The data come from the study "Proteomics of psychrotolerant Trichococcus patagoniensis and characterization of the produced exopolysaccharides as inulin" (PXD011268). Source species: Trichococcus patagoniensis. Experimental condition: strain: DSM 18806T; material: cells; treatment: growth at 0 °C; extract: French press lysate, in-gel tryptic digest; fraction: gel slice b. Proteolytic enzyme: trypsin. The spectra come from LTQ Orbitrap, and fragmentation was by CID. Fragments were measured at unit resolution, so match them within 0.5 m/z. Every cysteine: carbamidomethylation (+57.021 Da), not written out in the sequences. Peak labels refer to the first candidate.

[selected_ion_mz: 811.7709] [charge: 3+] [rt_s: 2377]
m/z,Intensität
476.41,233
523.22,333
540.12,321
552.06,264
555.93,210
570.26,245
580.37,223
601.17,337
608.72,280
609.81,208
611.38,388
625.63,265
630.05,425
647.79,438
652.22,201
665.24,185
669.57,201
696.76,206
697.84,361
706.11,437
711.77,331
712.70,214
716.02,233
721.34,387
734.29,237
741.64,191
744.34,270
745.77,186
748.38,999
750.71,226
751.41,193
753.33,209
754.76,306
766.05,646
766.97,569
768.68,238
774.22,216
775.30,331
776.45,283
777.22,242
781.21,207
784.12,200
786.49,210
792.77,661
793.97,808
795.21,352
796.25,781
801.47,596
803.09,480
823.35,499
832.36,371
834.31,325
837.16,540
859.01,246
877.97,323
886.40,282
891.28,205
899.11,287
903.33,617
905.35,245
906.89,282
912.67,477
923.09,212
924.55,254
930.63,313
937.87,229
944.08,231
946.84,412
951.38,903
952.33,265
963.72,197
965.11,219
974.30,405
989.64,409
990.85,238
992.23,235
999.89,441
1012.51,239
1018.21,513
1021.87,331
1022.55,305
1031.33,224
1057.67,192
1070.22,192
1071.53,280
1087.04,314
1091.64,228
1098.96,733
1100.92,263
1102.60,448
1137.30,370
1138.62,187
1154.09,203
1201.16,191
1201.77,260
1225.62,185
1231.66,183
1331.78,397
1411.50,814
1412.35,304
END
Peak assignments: b9 951.38; y12 1411.50; b15^2 766.05; y7 903.33; b16^2 801.47; y12^2 706.11; y8 974.30; b13 1331.78; y6 832.36; y15^2 834.31; y4 540.12; b10 1022.55; y12 13C 1412.35; b9 13C 952.33; b9^2 476.41; y5-NH3 or a6 652.22
Interpretation: VLKNPQSIAAPIVQAAYEDSYR
Estimated confidence: 99%
Formula: C109H173N29O34
Theoretical neutral mass: 2432.2700 Da
Precursor error: +8.6 ppm
Matched intensity: 21%
Protein match: S1 motif domain-containing protein (C8U37_10567, A0A2T5IMY0)
Position in protein: 259-280
Observed mass: 2432.291 Da
Order taken from the database: V1-S7, I8-A9, P11-V13, Y17-E18, D19-R22